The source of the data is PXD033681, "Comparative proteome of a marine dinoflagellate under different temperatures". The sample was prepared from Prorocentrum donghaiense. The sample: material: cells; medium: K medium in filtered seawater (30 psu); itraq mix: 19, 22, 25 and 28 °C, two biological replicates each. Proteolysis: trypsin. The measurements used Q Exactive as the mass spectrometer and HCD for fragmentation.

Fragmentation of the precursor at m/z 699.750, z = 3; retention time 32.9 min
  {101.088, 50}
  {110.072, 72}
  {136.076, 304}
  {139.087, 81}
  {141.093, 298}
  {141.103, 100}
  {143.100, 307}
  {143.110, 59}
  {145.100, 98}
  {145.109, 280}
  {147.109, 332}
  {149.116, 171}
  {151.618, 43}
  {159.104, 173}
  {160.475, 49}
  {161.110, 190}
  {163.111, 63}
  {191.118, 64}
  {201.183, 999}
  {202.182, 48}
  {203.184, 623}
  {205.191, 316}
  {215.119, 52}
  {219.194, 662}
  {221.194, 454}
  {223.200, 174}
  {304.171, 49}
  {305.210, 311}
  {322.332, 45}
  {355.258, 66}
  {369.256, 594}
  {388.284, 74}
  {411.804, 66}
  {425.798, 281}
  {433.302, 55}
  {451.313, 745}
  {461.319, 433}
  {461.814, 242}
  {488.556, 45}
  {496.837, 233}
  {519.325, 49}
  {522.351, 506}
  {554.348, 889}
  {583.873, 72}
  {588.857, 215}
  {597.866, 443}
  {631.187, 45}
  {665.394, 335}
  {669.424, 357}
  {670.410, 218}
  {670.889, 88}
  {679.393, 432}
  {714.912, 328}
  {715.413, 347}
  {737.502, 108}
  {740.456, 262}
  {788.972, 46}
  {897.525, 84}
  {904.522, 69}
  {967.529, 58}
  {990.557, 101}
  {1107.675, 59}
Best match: (+304.21)-K(+304.21)LAADSYAFAK(+304.21)
Conf.: very high, 99%
Also possible: none in contention
Monoisotopic mass: 2096.2398 Da
Matched intensity: 49%
Backbone bonds with an ion: 10 of 10
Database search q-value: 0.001
Protein match: Peridinin-chlorophyll a-binding protein (PCP, A0A2U8YM09)
Order taken from the database: none
Assignments:
ion	m/z
immonium Y	136.076
cleaved tag	305.210
b1++	369.256
b2++	425.798
y1-H2O	433.302
y1	451.313
b3++	461.319
b4++	496.837
y2	522.351
b5++	554.348
b6-H2O++	588.857
b6++	597.866
y3	669.424
b7-NH3++	670.889
b7++	679.393
b8++	714.912
b8++ M+1	715.413
b1	737.502
y4	740.456
y6	990.557
b5	1107.675